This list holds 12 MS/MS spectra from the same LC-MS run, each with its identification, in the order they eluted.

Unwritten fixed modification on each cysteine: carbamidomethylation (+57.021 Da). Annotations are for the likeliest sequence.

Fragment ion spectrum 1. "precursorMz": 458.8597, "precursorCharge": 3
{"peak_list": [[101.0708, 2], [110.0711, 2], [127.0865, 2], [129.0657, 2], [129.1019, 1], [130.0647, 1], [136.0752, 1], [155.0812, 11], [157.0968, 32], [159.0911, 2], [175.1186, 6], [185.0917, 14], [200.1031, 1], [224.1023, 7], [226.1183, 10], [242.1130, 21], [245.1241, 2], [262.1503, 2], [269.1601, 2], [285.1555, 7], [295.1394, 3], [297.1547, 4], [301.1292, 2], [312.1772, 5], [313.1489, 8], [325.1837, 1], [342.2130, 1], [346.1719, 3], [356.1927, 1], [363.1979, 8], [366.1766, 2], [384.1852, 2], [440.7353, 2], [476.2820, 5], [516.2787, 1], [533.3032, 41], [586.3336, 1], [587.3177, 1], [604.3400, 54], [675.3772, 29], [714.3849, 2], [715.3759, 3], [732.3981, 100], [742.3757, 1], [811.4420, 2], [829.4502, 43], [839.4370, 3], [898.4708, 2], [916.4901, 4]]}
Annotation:
| m/z | ion |
|---|---|
| 175.12 | y1 |
| 312.18 | y2 |
| 301.13 | b2 |
| 101.07 | immonium Q |
| 159.09 | immonium W |
| 110.07 | immonium H |
| 136.08 | immonium Y |
Suggested sequence: YHSDWQMDHR 0.90

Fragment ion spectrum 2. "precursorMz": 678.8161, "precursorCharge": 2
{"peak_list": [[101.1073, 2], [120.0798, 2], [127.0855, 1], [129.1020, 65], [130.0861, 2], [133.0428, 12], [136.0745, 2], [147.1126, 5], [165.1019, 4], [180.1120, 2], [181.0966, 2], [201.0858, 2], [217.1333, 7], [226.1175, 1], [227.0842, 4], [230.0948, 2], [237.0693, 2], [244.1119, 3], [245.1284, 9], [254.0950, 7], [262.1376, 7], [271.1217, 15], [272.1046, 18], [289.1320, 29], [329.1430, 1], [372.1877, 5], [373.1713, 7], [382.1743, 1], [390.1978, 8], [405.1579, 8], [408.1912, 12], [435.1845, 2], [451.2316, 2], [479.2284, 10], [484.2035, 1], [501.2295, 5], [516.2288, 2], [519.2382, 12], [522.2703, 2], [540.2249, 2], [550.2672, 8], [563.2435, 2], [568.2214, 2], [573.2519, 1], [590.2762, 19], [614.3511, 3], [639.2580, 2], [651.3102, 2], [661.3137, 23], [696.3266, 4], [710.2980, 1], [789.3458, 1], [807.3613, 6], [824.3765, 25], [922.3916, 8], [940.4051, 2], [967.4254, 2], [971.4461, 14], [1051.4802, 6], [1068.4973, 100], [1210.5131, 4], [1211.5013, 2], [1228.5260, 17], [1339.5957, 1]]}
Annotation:
| m/z | ion |
|---|---|
| 1068.50 | y9 |
| 129.10 | y1-18 |
| 289.13 | b2 |
| 824.38 | y7 |
| 661.31 | y6 |
| 590.28 | y5 |
| 272.10 | b2-17 |
| 1228.53 | y10 |
| 271.12 | b2-18 |
| 971.45 | y8 |
| 133.04 | immonium C(cam) |
| 408.19 | int PFY |
| 519.24 | y4 |
| 479.23 | int PFYA |
| 245.13 | int PF |
| 390.20 | y3 |
| 550.27 | int PFYAA |
| 405.16 | int CPF |
| 217.13 | int PF-28 |
| 262.14 | y2 |
| 373.17 | y3-17 |
| 1051.48 | y9-17 |
| 501.23 | y4-18 |
| 372.19 | y3-18 |
| 147.11 | y1 |
| 1210.51 | b10 |
| 1211.50 | y10-17 |
| 967.43 | b8 |
| 568.22 | int CPFY |
| 101.11 | a1 |
| 130.09 | y1-17 |
| 435.18 | int YAAE |
| 516.23 | b4-17 |
| 120.08 | immonium F |
| 201.09 | int AE |
| 136.07 | immonium Y |
| 329.14 | int AEQ |
| 382.17 | int FYA |
| 573.25 | y5-17 |
Suggested sequence: KCPFYAAEQDK 0.99

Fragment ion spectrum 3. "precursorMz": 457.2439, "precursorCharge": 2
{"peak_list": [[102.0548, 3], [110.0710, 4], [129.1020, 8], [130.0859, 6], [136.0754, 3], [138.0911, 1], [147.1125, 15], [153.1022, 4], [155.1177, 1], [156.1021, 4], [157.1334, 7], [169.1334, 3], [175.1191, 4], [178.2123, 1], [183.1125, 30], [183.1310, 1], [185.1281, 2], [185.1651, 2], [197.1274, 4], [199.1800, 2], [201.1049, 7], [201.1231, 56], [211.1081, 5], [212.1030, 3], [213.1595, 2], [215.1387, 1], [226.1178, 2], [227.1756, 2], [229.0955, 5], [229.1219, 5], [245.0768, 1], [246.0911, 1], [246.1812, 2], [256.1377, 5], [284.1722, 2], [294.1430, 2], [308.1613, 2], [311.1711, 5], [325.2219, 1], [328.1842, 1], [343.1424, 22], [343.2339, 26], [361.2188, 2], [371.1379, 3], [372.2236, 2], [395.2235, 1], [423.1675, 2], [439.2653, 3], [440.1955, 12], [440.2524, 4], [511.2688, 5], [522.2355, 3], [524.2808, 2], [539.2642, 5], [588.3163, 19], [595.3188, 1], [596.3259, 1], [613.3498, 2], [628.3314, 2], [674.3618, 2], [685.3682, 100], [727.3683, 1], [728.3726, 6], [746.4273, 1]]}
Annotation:
| m/z | ion |
|---|---|
| 685.37 | y6 |
| 201.12 | a2 |
| 343.23 | y3 |
| 343.14 | int PMN |
| 588.32 | y5 |
| 147.11 | y1 |
| 440.20 | int PMNP |
| 129.10 | y1-18 |
| 130.09 | y1-17 |
| 211.11 | b2-18 |
| 539.26 | int PMNPV |
| 311.17 | int NPV |
| 440.25 | y4-17 |
| 197.13 | int VP |
| 102.05 | a1 |
| 212.10 | int NP |
| 169.13 | int VP-28 |
| 439.27 | y4-18 |
| 246.18 | y2 |
| 308.16 | b3-18 |
| 246.09 | int MN |
| 325.22 | y3-18 |
Suggested sequence: EVPMNPVK 0.98

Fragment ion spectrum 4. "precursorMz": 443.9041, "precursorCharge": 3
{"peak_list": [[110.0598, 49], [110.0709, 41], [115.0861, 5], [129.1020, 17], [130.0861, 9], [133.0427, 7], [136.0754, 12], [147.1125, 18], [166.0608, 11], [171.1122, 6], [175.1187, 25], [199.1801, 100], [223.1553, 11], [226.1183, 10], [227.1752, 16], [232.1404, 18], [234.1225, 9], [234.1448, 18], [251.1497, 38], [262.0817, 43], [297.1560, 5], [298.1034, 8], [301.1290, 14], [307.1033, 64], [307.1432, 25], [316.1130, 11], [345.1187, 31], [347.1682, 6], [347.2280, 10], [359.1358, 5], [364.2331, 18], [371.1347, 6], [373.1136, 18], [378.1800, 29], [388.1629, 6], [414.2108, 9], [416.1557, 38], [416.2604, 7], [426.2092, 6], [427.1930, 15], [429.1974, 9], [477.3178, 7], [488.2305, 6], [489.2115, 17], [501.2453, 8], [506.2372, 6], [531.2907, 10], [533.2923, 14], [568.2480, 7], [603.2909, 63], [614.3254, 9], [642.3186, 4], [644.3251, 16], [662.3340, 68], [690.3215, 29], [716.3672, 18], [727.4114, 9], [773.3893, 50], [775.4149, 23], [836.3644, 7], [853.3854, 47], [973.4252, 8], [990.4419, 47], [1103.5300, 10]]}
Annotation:
| m/z | ion |
|---|---|
| 199.18 | a2 |
| 603.29 | y5 |
| 853.39 | y7 |
| 990.44 | y8 |
| 110.07 | immonium H |
| 251.15 | int LH |
| 690.32 | y6 |
| 378.18 | y3 |
| 307.14 | y2 |
| 364.23 | int LLH |
| 147.11 | y1 |
| 489.21 | y4-17 |
| 129.10 | y1-18 |
| 227.18 | b2 |
| 427.19 | y7^2 |
| 301.13 | int HY |
| 136.08 | immonium Y |
| 223.16 | int LH-28 |
| 1103.53 | y9 |
| 226.12 | int PQ |
| 130.09 | y1-17 |
| 727.41 | b6 |
| 414.21 | int LHY |
| 501.25 | int LHYS |
| 973.43 | y8-17 |
| 836.36 | y7-17 |
| 133.04 | immonium C(cam) |
| 477.32 | b4 |
| 506.24 | y4 |
| 388.16 | int HYS |
| 488.23 | y4-18 |
| 297.16 | int PQA |
Suggested sequence: LLLHYSPQACK 0.99

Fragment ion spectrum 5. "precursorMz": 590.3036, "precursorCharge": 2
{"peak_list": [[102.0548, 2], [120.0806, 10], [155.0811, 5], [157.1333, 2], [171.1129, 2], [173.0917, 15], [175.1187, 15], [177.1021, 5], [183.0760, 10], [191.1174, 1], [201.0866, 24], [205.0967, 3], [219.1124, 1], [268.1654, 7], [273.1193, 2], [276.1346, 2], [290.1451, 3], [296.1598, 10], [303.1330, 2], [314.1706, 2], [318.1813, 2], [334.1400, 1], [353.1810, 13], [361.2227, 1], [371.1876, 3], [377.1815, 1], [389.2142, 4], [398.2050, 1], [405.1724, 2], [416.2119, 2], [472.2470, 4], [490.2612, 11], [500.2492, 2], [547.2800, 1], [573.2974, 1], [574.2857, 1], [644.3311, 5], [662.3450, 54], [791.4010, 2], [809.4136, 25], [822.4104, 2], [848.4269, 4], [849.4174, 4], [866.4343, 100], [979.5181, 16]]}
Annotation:
| m/z | ion |
|---|---|
| 866.43 | y8 |
| 662.35 | y6 |
| 809.41 | y7 |
| 201.09 | b2 |
| 979.52 | y9 |
| 173.09 | a2 |
| 175.12 | y1 |
| 353.18 | b4-18 |
| 490.26 | y4 |
| 120.08 | immonium F |
| 296.16 | y5^2 |
| 183.08 | b2-18 |
| 644.33 | y6-18 |
| 177.10 | int GF-28 |
| 472.25 | y4-18 |
| 389.21 | y3 |
| 848.43 | y8-18 |
| 205.10 | int GF |
| 371.19 | b4 |
| 290.15 | y2 |
| 314.17 | b3 |
| 500.25 | b5-18 |
| 102.05 | a1 |
| 273.12 | y2-17 |
| 171.11 | int IG |
| 276.13 | int GFA |
| 318.18 | int IGF |
| 573.30 | y5-18 |
| 219.11 | int FA |
| 377.18 | int GFAT |
| 574.29 | y5-17 |
| 191.12 | int FA-28 |
Suggested sequence: EAIGFATTVDR 0.99

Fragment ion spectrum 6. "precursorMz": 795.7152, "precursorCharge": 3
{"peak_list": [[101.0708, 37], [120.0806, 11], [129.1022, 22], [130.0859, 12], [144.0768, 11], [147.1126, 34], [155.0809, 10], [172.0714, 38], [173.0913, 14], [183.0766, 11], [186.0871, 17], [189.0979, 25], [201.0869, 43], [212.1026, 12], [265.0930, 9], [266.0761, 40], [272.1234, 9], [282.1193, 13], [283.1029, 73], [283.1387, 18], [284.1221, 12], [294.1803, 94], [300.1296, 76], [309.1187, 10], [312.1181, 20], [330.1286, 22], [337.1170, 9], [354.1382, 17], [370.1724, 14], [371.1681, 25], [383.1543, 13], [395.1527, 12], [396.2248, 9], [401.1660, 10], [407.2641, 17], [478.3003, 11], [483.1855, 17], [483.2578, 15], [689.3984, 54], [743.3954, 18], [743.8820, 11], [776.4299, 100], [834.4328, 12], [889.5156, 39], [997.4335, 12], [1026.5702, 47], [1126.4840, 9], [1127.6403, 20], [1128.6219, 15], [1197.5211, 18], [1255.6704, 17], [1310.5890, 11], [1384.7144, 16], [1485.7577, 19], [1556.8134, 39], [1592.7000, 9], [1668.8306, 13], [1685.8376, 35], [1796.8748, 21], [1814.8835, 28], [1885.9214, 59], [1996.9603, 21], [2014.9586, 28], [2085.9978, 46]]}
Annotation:
| m/z | ion |
|---|---|
| 776.43 | y7 |
| 294.18 | y2 |
| 300.13 | b3 |
| 283.10 | b3-17 |
| 1885.92 | y17 |
| 689.40 | y6 |
| 1026.57 | y9 |
| 2086.00 | y19 |
| 201.09 | int AE |
| 889.52 | y8 |
| 1556.81 | y14 |
| 172.07 | b2 |
| 101.07 | immonium Q |
| 1685.84 | y15 |
| 147.11 | y1 |
| 2014.96 | y18 |
| 1814.88 | y16 |
| 371.17 | b4 |
| 330.13 | int EAE |
| 129.10 | y1-18 |
| 1996.96 | y18-18 |
| 1796.87 | y16-18 |
| 312.12 | int EAE-18 |
| 1485.76 | y13 |
| 283.14 | int PNA |
| 743.40 | y13^2 |
| 354.14 | b4-17 |
| 186.09 | int GQ |
| 407.26 | y3 |
| 1255.67 | y11 |
| 483.19 | b5-17 |
| 1384.71 | y12 |
| 173.09 | int AT |
| 370.17 | int SPNA |
| 282.12 | b3-18 |
| 1668.83 | y15-17 |
| 212.10 | int PN |
| 130.09 | y1-17 |
| 834.43 | y15-18^2 |
| 120.08 | immonium F |
| 183.08 | int AE-18 |
| 144.08 | a2 |
| 478.30 | y4 |
| 401.17 | int AEAE |
| 155.08 | int AT-18 |
| 396.22 | int PNAI |
| 272.12 | int AEA |
| 1592.70 | b15-17 |
Suggested sequence: NGQAEAEEATEQTHISPNAIFK 0.99

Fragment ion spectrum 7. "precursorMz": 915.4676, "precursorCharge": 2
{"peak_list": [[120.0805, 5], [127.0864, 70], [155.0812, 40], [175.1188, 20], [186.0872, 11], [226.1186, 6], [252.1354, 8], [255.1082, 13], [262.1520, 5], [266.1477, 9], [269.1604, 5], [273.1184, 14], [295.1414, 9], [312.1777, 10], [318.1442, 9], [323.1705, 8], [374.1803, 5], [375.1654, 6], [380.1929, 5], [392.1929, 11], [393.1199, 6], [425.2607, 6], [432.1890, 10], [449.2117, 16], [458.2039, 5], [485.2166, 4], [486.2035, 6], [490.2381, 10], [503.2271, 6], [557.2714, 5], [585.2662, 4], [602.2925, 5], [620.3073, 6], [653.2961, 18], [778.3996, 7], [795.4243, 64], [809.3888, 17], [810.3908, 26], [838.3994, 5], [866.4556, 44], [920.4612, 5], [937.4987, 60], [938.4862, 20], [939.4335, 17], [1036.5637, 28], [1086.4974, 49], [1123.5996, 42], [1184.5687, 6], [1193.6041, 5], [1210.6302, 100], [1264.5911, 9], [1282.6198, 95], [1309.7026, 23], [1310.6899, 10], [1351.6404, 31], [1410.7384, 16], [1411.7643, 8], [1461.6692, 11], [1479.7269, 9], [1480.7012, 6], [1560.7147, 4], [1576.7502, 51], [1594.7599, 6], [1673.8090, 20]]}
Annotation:
| m/z | ion |
|---|---|
| 1210.63 | y11 |
| 795.42 | y6 |
| 937.50 | y8 |
| 866.46 | y7 |
| 1123.60 | y10 |
| 1036.56 | y9 |
| 1309.70 | y12 |
| 175.12 | y1 |
| 1410.74 | y13 |
| 273.12 | b3 |
| 255.11 | b3-18 |
| 186.09 | b2 |
| 312.18 | y2 |
| 778.40 | y6-17 |
| 425.26 | y3 |
| 620.31 | b6 |
| 503.23 | b5-18 |
| 120.08 | immonium F |
| 1193.60 | y11-17 |
| 602.29 | b6-18 |
Suggested sequence: ANSFTVSSVAAPSWLHR 0.99

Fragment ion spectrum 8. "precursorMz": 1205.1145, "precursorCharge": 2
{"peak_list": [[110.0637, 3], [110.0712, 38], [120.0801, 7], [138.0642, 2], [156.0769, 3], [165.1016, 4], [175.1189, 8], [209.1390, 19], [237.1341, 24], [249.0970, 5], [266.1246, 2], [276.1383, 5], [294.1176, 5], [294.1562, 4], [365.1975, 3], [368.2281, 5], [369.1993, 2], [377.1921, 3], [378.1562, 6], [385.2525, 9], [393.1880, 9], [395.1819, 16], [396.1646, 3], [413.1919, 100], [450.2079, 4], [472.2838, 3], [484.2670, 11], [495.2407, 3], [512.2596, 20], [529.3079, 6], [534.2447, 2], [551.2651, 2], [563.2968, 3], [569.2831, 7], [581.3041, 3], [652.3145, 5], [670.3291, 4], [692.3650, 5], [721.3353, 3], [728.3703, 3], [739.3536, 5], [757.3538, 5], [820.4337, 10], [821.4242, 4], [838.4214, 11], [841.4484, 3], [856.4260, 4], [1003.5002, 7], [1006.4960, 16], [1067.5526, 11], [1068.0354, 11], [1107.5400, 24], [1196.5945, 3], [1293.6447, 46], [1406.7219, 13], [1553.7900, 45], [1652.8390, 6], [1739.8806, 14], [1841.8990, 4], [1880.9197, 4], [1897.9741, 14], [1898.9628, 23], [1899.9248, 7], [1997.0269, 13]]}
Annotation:
| m/z | ion |
|---|---|
| 413.19 | b3 |
| 1293.64 | y12 |
| 1553.79 | y14 |
| 110.07 | immonium H |
| 1107.54 | y10 |
| 237.13 | int HV |
| 1898.96 | y18 13C |
| 512.26 | b4 |
| 209.14 | int HV-28 |
| 395.18 | b3-18 |
| 1006.50 | y9 |
| 1897.97 | y18 |
| 1739.88 | y16 |
| 1997.03 | y19 |
| 1406.72 | y13 |
| 484.27 | a4 |
| 838.42 | b8-18 |
| 1067.55 | y20^2 |
| 820.43 | y7 |
| 385.25 | y3 |
| 175.12 | y1 |
| 1003.50 | b9 |
| 569.28 | b5 |
| 120.08 | immonium F |
| 529.31 | y5 |
| 1652.84 | y15 |
| 739.35 | b7-18 |
| 276.14 | b2 |
| 368.23 | y3-17 |
| 652.31 | b6-18 |
| 757.35 | b7 |
| 692.37 | y6 |
| 294.16 | int HVG |
| 670.33 | b6 |
| 856.43 | b8 |
| 1880.92 | b17 |
| 1196.59 | parent-17^2 |
| 495.24 | b4-17 |
| 396.16 | b3-17 |
| 472.28 | y4 |
| 551.27 | b5-18 |
| 266.12 | int QH |
Suggested sequence: FQHVGTSVFLSVTGEQYGSPIR 0.99

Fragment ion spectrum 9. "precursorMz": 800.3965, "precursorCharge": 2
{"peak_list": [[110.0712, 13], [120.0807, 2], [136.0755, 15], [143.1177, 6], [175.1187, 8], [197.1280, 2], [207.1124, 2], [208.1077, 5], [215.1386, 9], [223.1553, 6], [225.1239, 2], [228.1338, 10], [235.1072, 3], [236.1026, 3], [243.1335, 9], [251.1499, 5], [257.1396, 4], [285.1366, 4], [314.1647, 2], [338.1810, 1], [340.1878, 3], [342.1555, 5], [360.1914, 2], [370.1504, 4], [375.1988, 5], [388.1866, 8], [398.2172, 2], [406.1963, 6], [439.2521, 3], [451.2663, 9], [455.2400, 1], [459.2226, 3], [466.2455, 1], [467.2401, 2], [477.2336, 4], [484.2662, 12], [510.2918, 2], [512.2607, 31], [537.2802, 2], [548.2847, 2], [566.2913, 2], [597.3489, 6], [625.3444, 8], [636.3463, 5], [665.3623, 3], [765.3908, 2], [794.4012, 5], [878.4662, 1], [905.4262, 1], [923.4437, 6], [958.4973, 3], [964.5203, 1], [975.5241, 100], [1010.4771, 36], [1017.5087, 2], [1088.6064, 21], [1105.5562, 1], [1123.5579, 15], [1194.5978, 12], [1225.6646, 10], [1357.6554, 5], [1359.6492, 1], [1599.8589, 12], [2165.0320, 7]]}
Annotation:
| m/z | ion |
|---|---|
| 1010.48 | y8 |
| 1123.56 | y9 |
| 136.08 | immonium Y |
| 1194.60 | y10 |
| 243.13 | b2 |
| 215.14 | a2 |
| 451.27 | y3 |
| 388.19 | b3-18 |
| 175.12 | y1 |
| 923.44 | y7 |
| 406.20 | b3 |
| 794.40 | y6 |
| 1357.66 | y11 |
| 477.23 | b4 |
| 665.36 | y5 |
| 459.22 | b4-18 |
| 566.29 | y4 |
| 548.28 | y4-18 |
| 225.12 | b2-18 |
| 905.43 | y7-18 |
| 338.18 | y2 |
| 1105.56 | y9-18 |
Suggested sequence: ELYAISEEVDLYR 0.99

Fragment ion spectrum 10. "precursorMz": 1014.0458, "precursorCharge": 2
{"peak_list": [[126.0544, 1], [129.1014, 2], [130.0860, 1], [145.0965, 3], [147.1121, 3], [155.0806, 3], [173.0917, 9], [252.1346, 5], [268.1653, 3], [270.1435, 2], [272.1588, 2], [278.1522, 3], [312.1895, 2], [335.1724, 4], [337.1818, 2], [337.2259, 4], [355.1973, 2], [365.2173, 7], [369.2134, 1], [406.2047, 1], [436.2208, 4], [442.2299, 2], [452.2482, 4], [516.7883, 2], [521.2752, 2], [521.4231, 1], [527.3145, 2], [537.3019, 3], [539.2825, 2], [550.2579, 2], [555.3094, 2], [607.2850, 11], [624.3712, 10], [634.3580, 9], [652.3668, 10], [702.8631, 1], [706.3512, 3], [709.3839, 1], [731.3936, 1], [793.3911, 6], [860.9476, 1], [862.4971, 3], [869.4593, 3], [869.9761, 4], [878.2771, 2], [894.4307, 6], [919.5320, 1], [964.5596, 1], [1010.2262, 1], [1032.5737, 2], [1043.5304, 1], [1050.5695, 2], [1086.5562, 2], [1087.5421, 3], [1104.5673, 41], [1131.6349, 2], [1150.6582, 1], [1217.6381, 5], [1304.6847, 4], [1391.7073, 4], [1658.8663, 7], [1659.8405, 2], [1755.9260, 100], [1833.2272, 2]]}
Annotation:
| m/z | ion |
|---|---|
| 1755.93 | y18 |
| 1104.57 | y11 |
| 607.29 | y6 |
| 173.09 | b2 |
| 365.22 | int AVPP |
| 1658.87 | y17 |
| 793.39 | y8 |
| 894.43 | y9 |
| 252.13 | int PPG |
| 1217.64 | y12 |
| 335.17 | y3 |
| 1304.68 | y13 |
| 1391.71 | y14 |
| 436.22 | y4 |
| 452.25 | int PPGLS |
| 869.46 | y18-18^2 |
| 1087.54 | y11-17 |
| 706.35 | y7 |
| 145.10 | a2 |
| 147.11 | y1 |
| 155.08 | b2-18 |
| 268.17 | int AVP |
| 278.15 | y2 |
| 129.10 | y1-18 |
| 1086.56 | y11-18 |
| 355.20 | int PGLS |
| 555.31 | int PGLSSL |
| 272.16 | b3 |
| 550.26 | y5 |
| 539.28 | int PPGLSS |
| 312.19 | int PLT |
| 442.23 | int PGLSS |
| 130.09 | y1-17 |
| 369.21 | b4 |
Suggested sequence: TAVPPGLSSLPLTSVGNTGMK 0.99

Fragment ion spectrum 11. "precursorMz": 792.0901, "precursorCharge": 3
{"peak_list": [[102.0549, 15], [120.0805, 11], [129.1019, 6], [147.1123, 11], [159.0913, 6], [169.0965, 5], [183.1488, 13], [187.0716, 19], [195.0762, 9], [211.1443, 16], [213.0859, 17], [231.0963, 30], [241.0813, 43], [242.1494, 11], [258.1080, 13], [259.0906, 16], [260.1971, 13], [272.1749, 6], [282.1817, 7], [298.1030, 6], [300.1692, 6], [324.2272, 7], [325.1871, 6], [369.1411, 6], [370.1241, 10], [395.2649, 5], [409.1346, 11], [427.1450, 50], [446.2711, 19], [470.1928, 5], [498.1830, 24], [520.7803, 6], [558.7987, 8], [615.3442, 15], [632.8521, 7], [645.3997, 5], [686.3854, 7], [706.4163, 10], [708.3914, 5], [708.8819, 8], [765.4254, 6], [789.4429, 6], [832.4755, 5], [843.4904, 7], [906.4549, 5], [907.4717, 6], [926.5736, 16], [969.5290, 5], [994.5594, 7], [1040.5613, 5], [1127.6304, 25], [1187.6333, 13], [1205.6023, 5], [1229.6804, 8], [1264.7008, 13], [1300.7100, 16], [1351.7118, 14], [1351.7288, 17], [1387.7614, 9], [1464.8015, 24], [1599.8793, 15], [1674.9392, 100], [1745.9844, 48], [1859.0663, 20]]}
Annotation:
| m/z | ion |
|---|---|
| 1674.94 | y14 |
| 427.15 | b4-18 |
| 1745.98 | y15 |
| 241.08 | b2-18 |
| 231.10 | a2 |
| 1127.63 | y9 |
| 498.18 | b5-18 |
| 1464.80 | y12 |
| 1859.07 | y16 |
| 187.07 | int EG |
| 446.27 | y3 |
| 1351.73 | y11 |
| 211.14 | int PL |
| 259.09 | b2 |
| 102.05 | a1 |
| 1264.70 | y10 |
| 183.15 | int PL-28 |
| 260.20 | y2 |
| 1187.63 | parent^2 |
| 258.11 | int EGA |
| 147.11 | y1 |
| 242.15 | int GAL |
| 120.08 | immonium F |
| 370.12 | b3-18 |
| 706.42 | y5 |
| 843.49 | y6 |
| 324.23 | int PLL |
| 632.85 | y10^2 |
| 282.18 | int LAP |
| 272.17 | int LW-28 |
| 129.10 | y1-18 |
| 789.44 | y13^2 |
| 159.09 | immonium W |
| 300.17 | int LW |
| 169.10 | int AP |
| 395.26 | int LAPL |
Suggested sequence: EEEGALAPLLSHGQVHFLWIK 0.99

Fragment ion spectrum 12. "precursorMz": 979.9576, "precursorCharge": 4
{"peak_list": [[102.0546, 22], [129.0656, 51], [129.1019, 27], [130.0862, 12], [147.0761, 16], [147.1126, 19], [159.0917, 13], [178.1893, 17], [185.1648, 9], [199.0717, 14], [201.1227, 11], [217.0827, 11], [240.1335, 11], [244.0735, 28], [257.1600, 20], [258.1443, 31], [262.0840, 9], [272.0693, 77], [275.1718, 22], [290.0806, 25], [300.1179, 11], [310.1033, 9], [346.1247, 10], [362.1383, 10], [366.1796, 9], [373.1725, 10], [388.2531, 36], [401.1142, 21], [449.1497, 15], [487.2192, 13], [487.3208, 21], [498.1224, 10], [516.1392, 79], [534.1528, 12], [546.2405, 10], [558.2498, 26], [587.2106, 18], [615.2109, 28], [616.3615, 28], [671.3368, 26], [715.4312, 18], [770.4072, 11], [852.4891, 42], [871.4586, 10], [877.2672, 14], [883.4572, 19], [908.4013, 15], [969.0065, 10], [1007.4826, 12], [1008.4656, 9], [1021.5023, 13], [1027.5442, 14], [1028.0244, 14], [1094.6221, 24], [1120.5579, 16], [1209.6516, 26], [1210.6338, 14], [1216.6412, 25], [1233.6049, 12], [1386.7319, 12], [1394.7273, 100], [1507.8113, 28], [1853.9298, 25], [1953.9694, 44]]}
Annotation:
| m/z | ion |
|---|---|
| 1394.73 | y12 |
| 516.14 | b4-18 |
| 272.07 | b2-18 |
| 1953.97 | y17 |
| 852.49 | y7 |
| 388.25 | y3 |
| 258.14 | y2-17 |
| 1507.81 | y13 |
| 616.36 | y5 |
| 615.21 | b5-18 |
| 129.10 | y1-18 |
| 1209.65 | y10 |
| 290.08 | b2 |
| 1094.62 | y9 |
| 102.05 | a1 |
| 275.17 | y2 |
| 401.11 | b3-18 |
| 487.32 | y4 |
| 257.16 | y2-18 |
| 883.46 | y15^2 |
| 147.11 | y1 |
| 715.43 | y6 |
| 449.15 | int M(ox)DW |
| 199.07 | int SE-18 |
| 877.27 | b7-18 |
| 159.09 | immonium W |
| 130.09 | y1-17 |
| 534.15 | b4 |
| 217.08 | int SE |
| 201.12 | int VT |
| 362.14 | int DVM(ox) |
| 346.12 | int SEE |
| 373.17 | int DKE |
| 262.08 | a2 |
| 366.18 | int EHV |
Suggested sequence: ECEDVM(ox)DWINDKEAIVTSEELGQDLEHVEVLQK 0.90

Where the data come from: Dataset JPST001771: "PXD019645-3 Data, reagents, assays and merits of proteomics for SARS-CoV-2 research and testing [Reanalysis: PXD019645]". Experimental condition: material: cells. Proteins were digested with trypsin. Spectra from Orbitrap Fusion Lumos.